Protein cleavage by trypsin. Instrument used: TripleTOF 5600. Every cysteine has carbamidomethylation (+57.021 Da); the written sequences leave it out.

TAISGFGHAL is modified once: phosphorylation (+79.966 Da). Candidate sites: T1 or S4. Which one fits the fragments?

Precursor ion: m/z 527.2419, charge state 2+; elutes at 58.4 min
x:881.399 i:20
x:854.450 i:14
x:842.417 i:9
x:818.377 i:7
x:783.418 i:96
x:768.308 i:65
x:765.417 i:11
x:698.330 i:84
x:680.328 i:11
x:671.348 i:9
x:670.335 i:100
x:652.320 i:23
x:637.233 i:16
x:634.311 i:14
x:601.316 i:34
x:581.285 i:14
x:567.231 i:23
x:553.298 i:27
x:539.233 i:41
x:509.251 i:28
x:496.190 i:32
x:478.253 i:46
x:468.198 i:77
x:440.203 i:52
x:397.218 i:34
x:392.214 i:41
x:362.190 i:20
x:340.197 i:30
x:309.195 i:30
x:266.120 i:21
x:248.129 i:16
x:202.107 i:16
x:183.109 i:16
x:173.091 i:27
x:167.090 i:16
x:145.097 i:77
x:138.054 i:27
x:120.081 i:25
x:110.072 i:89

A fit to b2 at 173.091, y7 at 768.308 and y8 at 881.399 is obtained with S4 and not with T1. The position is S4, as in TAIS(+79.97)GFGHAL.

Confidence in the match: 99%
Explained peaks: y3 (340.197), y4 (397.218), y6 (601.316), y7 (768.308), y8 (881.399), b2 (173.091), y7-H3PO4 (670.335), y8-H3PO4 (783.418), y8-H3PO4++ (392.214), y9-H3PO4 (854.450), a2 (145.097), parent-H3PO4++ (478.253), H immonium (110.072), F immonium (120.081)